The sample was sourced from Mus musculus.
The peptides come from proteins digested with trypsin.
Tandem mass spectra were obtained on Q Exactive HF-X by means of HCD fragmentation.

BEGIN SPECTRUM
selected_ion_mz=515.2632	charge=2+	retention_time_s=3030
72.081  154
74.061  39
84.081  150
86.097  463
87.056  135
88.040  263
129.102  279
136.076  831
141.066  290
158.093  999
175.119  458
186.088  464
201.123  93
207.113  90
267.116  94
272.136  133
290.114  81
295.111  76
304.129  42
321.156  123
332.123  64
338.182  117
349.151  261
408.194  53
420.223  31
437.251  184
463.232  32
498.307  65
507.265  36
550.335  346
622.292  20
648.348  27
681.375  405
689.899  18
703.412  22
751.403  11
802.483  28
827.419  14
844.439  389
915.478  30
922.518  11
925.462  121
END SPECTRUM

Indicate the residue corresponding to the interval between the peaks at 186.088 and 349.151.
Delta = 163.063; match: tyrosine (Y) (residue mass 163.063).

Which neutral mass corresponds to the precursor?
1028.512 Da, obtained as 2 × (m/z − 1.00728).

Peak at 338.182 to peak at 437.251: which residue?
Observed 99.069, residue mass 99.068, matched to valine (V).

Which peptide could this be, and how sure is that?
NAYMLVYR - 99%

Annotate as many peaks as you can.
a2 (158.093); imm(Y) (136.076); b2 (186.088); imm(L/I) (86.097); y1 (175.119); y5 (681.375); y6 (844.439); y4 (550.335); b3 (349.151); y3 (437.251); imm(V) (72.081); a1 (87.056); a3 (321.156); y2 (338.182); internal-YM-CO (267.116); internal-YM (295.111); b3-NH3 (332.123); internal-YML (408.194); internal-YMLV (507.265); y3-NH3 (420.223); y7 (915.478); y6-NH3 (827.419)

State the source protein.
Ubiquitin carboxyl-terminal hydrolase 48 (Usp48, Q3V0C5), residues 411 to 418.